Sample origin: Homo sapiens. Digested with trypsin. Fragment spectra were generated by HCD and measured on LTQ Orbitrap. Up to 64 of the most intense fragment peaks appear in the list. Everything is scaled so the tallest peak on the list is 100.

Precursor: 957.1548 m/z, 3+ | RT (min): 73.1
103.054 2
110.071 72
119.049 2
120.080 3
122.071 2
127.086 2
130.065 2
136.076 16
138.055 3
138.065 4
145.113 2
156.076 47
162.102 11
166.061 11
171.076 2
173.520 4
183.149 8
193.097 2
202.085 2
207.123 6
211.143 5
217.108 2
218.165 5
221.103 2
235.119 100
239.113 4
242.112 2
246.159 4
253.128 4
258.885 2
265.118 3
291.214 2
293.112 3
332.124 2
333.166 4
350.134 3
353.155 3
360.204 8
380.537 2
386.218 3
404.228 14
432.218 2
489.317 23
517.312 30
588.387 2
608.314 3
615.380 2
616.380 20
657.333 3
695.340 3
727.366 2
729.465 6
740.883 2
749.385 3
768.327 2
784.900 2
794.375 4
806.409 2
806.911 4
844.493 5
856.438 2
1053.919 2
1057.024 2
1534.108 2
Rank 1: (+144.10)-TTGIVLDSGDGVTHNVPIYEGYALPH
Certainty: 0.90
Modifications: an iTRAQ 4-plex tag on the N-terminus; Monoisotopic mass: 2868.4416 Da; Precursor mass error: +0.3 ppm; Intensity explained: 78%; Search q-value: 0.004; Neutral mass: 2868.443 Da; Peptide ends: one end was not made by the enzyme; Order taken from the database: T2-G3, S8-H14, V16-E20, G21-L24
Matched peaks: 156.076 = y1, 253.128 = y2, 657.333 = y6, 246.159 = b1, 404.228 = b3, 517.312 = b4, 616.380 = b5, 729.465 = b6, 844.493 = b7, 749.385 = b14^2, 806.409 = b15^2, 138.065 = y1-H2O, 235.119 = y2-H2O, 386.218 = b3-H2O, 218.165 = a1, 489.317 = a4, 588.387 = a5, 183.149 = internal PI-CO, 211.143 = internal PI, 221.103 = internal TH-H2O, 239.113 = internal TH, 265.118 = internal YE-CO, 293.112 = internal YE, 332.124 = internal YEG-H2O, 350.134 = internal YEG, 353.155 = internal THN, 110.071 = imm. H, 136.076 = imm. Y, 806.911 = b15^2 13C